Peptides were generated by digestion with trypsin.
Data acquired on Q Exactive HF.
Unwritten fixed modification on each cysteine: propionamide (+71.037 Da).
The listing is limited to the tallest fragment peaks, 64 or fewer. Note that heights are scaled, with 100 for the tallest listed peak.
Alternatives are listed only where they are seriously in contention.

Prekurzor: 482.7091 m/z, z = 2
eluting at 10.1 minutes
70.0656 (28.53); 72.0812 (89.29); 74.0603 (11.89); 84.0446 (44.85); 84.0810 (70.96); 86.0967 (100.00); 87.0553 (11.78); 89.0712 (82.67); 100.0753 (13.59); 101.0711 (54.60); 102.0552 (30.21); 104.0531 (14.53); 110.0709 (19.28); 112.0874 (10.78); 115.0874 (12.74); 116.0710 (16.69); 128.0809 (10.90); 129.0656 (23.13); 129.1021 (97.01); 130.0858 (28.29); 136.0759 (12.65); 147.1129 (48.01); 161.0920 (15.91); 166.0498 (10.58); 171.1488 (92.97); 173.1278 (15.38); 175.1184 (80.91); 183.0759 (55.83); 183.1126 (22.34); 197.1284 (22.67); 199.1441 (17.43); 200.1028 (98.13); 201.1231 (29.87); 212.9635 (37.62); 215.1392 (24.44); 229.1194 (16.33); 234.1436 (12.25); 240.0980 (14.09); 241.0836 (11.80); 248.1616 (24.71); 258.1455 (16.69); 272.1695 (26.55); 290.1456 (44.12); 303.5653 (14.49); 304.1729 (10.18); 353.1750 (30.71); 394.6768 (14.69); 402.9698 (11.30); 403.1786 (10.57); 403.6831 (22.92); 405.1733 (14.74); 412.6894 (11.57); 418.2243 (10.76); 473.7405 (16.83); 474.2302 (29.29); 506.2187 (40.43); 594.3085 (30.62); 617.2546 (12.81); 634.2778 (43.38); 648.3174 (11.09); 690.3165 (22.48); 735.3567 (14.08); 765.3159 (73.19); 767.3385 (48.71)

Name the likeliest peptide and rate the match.
#1 AQMQTDDR	0.99

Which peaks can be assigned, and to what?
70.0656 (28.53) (n/a); 72.0812 (89.29) (n/a); 74.0603 (11.89) (imm(T)); 84.0446 (44.85) (imm(Q-NH3)); 84.0810 (70.96) (n/a); 86.0967 (100.00) (n/a); 87.0553 (11.78) (n/a); 89.0712 (82.67) (n/a); 100.0753 (13.59) (n/a); 101.0711 (54.60) (imm(Q)); 102.0552 (30.21) (n/a); 104.0531 (14.53) (imm(M)); 110.0709 (19.28) (n/a); 112.0874 (10.78) (imm(R-NH3)); 115.0874 (12.74) (n/a); 116.0710 (16.69) (n/a); 128.0809 (10.90) (n/a); 129.0656 (23.13) (n/a); 129.1021 (97.01) (n/a); 130.0858 (28.29) (n/a); 136.0759 (12.65) (n/a); 147.1129 (48.01) (n/a); 161.0920 (15.91) (n/a); 166.0498 (10.58) (n/a); 171.1488 (92.97) (n/a); 173.1278 (15.38) (n/a); 175.1184 (80.91) (y1); 183.0759 (55.83) (b2-NH3); 183.1126 (22.34) (n/a); 197.1284 (22.67) (n/a); 199.1441 (17.43) (n/a); 200.1028 (98.13) (b2); 201.1231 (29.87) (n/a); 212.9635 (37.62) (n/a); 215.1392 (24.44) (n/a); 229.1194 (16.33) (n/a); 234.1436 (12.25) (n/a); 240.0980 (14.09) (n/a); 241.0836 (11.80) (n/a); 248.1616 (24.71) (n/a); 258.1455 (16.69) (n/a); 272.1695 (26.55) (n/a); 290.1456 (44.12) (y2); 303.5653 (14.49) (n/a); 304.1729 (10.18) (n/a); 353.1750 (30.71) (n/a); 394.6768 (14.69) (n/a); 402.9698 (11.30) (n/a); 403.1786 (10.57) (n/a); 403.6831 (22.92) (n/a); 405.1733 (14.74) (y3); 412.6894 (11.57) (n/a); 418.2243 (10.76) (n/a); 473.7405 (16.83) (n/a); 474.2302 (29.29) (n/a); 506.2187 (40.43) (y4); 594.3085 (30.62) (n/a); 617.2546 (12.81) (y5-NH3); 634.2778 (43.38) (y5); 648.3174 (11.09) (n/a); 690.3165 (22.48) (n/a); 735.3567 (14.08) (n/a); 765.3159 (73.19) (y6); 767.3385 (48.71) (n/a)

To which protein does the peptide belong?
Ubiquitin conjugation factor E4 (UBE4B, A6QNS2), residues 732 to 739.

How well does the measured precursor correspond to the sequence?
Since the calculated m/z is 482.7113, the error works out to -4.5 ppm.

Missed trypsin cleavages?
No.

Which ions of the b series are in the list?
b2.